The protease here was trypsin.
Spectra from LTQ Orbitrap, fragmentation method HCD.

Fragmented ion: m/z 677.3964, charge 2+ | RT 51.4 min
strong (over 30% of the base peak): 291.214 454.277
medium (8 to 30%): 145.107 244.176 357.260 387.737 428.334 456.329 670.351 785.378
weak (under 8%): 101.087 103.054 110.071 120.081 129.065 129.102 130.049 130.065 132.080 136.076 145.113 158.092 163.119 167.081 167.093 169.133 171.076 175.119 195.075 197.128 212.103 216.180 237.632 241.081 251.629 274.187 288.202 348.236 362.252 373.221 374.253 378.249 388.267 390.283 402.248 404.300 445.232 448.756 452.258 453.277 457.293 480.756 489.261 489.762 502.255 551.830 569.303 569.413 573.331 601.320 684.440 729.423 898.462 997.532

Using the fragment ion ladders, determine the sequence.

The neutral mass of the precursor (m/z 677.3964, 2+) is 1352.778 Da.

y ladder (C-terminus first), start = water + proton (19.018):
y1 291.214: +272.196 = K(+144.10)
y2 454.277: +163.063 = Y
y3 569.303: +115.026 = D
y4 670.351: +101.048 = T
y5 785.378: +115.027 = D
y6 898.462: +113.084 = L/I
y7 997.532: +99.070 = V
From the last y ion to the whole peptide (MH+): 356.25 = perhaps L/I + V, after taking off the terminal +144.10 (order unknown)

b ladder as read from the N-terminus, with a proton (1.007) as the base:
b1 244.176: +243.169 = V with the terminal +144.10
b2 357.260: +113.084 = L/I
b3 456.329: +99.069 = V
b4 569.413: +113.084 = L/I
b5 684.440: +115.027 = D

The spectrum matches [iTRAQ4plex]-VLVLDTDYK[iTRAQ4plex], whose calculated mass is 1352.780 Da. The ladders do not distinguish L from I.

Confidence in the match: secure
Peak identities:
136.076: imm Y
216.180: a1
244.176: b1
274.187: y1-NH3
291.214: y1
357.260: b2
428.334: a3
454.277: y2
456.329: b3
569.303: y3
569.413: b4
670.351: y4
684.440: b5
785.378: y5
898.462: y6
997.532: y7